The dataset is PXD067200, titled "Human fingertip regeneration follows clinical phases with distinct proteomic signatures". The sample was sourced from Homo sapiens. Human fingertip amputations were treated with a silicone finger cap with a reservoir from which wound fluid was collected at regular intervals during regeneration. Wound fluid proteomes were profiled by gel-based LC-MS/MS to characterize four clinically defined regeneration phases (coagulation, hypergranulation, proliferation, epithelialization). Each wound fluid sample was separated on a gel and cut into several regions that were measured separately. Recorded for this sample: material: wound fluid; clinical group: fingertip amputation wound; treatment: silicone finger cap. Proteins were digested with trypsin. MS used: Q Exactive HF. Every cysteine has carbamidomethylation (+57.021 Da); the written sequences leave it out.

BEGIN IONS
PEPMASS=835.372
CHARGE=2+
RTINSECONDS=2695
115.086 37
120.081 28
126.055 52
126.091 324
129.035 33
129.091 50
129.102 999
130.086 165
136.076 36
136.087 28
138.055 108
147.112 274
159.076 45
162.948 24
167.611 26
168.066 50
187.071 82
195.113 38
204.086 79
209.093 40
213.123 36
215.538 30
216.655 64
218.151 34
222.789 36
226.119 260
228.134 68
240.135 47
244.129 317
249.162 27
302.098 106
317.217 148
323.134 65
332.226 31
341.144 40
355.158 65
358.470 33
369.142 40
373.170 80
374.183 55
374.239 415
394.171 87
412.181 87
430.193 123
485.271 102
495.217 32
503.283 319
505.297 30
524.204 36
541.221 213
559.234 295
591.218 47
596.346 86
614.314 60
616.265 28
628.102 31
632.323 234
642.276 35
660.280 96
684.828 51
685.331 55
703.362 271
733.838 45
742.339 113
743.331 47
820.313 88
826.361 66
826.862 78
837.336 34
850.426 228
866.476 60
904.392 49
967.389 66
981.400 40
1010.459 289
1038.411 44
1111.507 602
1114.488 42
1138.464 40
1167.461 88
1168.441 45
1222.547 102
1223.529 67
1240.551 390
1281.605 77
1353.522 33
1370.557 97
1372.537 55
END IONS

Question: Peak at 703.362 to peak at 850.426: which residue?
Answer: Taking the difference yields 147.064, in agreement with phenylalanine (F), residue mass 147.068.

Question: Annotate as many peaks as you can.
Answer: {"immonium F": 120.081, "immonium K(ac)-NH3": 126.091, "y1-H2O": 129.102, "y1-NH3": 130.086, "y1": 147.112, "a2": 159.076, "b2": 187.071, "int GK[+42.0106]": 228.134, "int DK": 244.129, "b3": 302.098, "y2": 317.217, "int DKE-H2O": 355.158, "int DKE": 373.170, "y3": 374.239, "b4-H2O": 412.181, "b4": 430.193, "y4-H2O": 485.271, "y4": 503.283, "b5-H2O": 541.221, "b5": 559.234, "y5-H2O": 614.314, "y5": 632.323, "b6-H2O": 642.276, "b6": 660.280, "y11^2": 684.828, "y11^2 13C": 685.331, "y6": 703.362, "y12^2": 742.339, "b7": 820.313, "prec-H2O^2": 826.361, "prec-NH3^2": 826.862, "y7": 850.426, "b8": 967.389, "y8": 1010.459, "b9": 1038.411, "y9": 1111.507, "b10": 1167.461, "y10-H2O": 1222.547, "y10-NH3": 1223.529, "y10": 1240.551, "b12": 1353.522}

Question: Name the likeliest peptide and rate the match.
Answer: ADDKETCFAEEGK[+42.0106]K (high)